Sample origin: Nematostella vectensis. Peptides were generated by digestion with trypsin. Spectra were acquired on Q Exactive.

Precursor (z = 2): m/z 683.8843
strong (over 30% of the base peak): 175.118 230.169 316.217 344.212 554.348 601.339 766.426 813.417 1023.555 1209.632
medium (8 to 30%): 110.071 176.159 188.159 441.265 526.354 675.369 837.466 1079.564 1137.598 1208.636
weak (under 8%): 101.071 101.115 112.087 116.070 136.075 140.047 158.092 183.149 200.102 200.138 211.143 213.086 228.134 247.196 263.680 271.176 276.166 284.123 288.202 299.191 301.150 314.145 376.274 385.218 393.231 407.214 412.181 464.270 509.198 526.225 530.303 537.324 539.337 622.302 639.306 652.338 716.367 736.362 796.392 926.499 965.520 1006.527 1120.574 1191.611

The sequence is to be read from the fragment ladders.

A neutral mass of 1365.754 Da follows from the precursor at m/z 683.8843 with charge 2+.

For the y series, read from the C-terminus and start from water plus a proton (19.018):
y1 175.118: +156.100 = R
y2 288.202: +113.084 = L/I
y4 530.303: +242.101 = a gap (could be N + Q, in either order)
y5 601.339: +71.036 = A
y6 716.367: +115.028 = D
y7 813.417: +97.050 = P
y8 926.499: +113.082 = L/I
y9 1023.555: +97.056 = P
Gap between the last y ion and the whole peptide (MH+): 343.21 = N with the terminal +229.16

For the b series, read from the N-terminus and start from a proton (1.007):
b1 344.212: +343.205 = N with the terminal +229.16
b2 441.265: +97.053 = P
b3 554.348: +113.083 = L/I
b5 766.426: +212.078 = a gap (could be D + P, in either order)
b6 837.466: +71.040 = A
b7 965.520: +128.054 = Q
b8 1079.564: +114.044 = N
From the final b ion to the whole peptide (MH+ minus water): 269.19 = a gap (could be L/I + R, in either order)

This spectrum was matched to (tmt)-NPLPDAQNIR, which has a computed mass of 1365.757 Da. Caveat: nothing in these steps tells L from I.

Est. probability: 99%
Explained peaks: 175.118 = y1 +R | 288.202 = y2 +I | 530.303 = y4 +QN | 601.339 = y5 +A | 716.367 = y6 +D | 813.417 = y7 +P | 407.214 = y7 2+ | 926.499 = y8 +L | 1023.555 = y9 +P | 344.212 = b1 +(tmt)-N | 441.265 = b2 +P | 554.348 = b3 +L | 766.426 = b5 +PD | 837.466 = b6 +A | 965.520 = b7 +Q | 1079.564 = b8 +N | 158.092 = y1-NH3 | 271.176 = y2-NH3 | 385.218 = y3-NH3 | 796.392 = y7-NH3 | 1006.527 = y9-NH3 | 537.324 = b3-NH3 | 316.217 = a1 | 526.354 = a3 | 675.369 = parent-NH3 2+ | 183.149 = PL-CO internal | 200.102 = AQ internal | 200.138 = NI-CO internal | 211.143 = PL internal | 213.086 = PD internal | 228.134 = NI internal | 284.123 = PDA internal | 314.145 = AQN internal | 412.181 = PDAQ internal | 526.225 = PDAQN internal | 639.306 = PDAQNI internal | 101.071 = imm(Q) | 112.087 = imm(R-NH3) | 230.169 = intact tag